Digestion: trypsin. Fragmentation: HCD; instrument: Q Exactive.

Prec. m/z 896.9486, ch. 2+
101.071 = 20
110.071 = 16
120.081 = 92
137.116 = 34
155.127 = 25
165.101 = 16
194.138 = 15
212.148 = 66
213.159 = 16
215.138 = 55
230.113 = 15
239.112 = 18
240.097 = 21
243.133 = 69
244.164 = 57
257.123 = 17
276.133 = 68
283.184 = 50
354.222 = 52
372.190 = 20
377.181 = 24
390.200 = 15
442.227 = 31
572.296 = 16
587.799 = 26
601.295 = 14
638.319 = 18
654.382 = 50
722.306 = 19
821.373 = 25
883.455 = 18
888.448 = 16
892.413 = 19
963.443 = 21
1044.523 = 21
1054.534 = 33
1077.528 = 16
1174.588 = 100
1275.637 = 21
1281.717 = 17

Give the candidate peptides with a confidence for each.
1. ELFQTPGHTEEAVAAGK[+8.0142]: very high, 99%

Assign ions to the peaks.
101.071 Imm-Q, 110.071 Imm-H, 120.081 Imm-F, 137.116 y1-H2O, 155.127 y1, 194.138 y2-H2O, 212.148 y2, 215.138 a2, 230.113 QT internal, 239.112 HT internal, 243.133 b2, 276.133 FQ internal, 283.184 y3, 354.222 y4, 372.190 b3-H2O, 377.181 FQT internal, 390.200 b3, 442.227 y9^2+, 587.799 y12^2+, 601.295 b5-H2O, 638.319 y13^2+, 883.455 y9, 1077.528 y11, 1174.588 y12, 1275.637 y13

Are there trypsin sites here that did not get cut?
No, none.

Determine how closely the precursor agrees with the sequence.
Theoretical m/z 896.9514; mass error -3.1 ppm.